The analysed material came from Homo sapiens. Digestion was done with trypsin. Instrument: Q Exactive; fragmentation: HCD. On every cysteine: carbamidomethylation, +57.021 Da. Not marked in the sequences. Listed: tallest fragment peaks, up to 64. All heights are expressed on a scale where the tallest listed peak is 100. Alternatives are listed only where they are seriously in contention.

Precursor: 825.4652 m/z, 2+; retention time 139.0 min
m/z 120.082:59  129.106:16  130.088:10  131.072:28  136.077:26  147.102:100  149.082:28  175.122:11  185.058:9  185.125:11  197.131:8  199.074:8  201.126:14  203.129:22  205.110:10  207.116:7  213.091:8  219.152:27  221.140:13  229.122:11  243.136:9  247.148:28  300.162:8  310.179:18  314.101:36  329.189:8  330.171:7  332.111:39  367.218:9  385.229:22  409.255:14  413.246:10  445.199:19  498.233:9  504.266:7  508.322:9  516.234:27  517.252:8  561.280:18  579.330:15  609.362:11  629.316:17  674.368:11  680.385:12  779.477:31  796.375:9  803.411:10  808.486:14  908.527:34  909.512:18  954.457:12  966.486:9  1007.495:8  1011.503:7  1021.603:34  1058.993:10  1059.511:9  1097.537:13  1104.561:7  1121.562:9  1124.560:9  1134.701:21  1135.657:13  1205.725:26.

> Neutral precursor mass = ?
1648.916 Da, found by subtracting 1.00728 from the m/z and multiplying the difference by 2.

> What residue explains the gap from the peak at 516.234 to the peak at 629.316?
Peak-to-peak difference 113.082; matches leucine or isoleucine (L/I), residue mass 113.084.

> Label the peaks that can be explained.
310.179 = y2+, 409.255 = y3+, 508.322 = y4+, 609.362 = y5+, 779.477 = y7+, 908.527 = y8+, 1021.603 = y9+, 1134.701 = y10+, 1205.725 = y11+, 332.111 = b3+, 445.199 = b4+, 516.234 = b5+, 629.316 = b6+, 130.088 = y1-NH3+, 185.058 = b2-H2O+, 314.101 = b3-H2O+, 498.233 = b5-H2O+, 330.171 = internal-SEI, 413.246 = internal-LLEG, 136.077 = imm. Y

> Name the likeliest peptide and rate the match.
* DSEIALLEGLTVVYK, 99%

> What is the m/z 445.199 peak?
Ion: b4+. m/z: 445.199. Corresponds to the first 4 residues (DSEI), charge 1+.

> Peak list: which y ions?
y2, y3, y4, y5, y7, y8, y9, y10 and y11.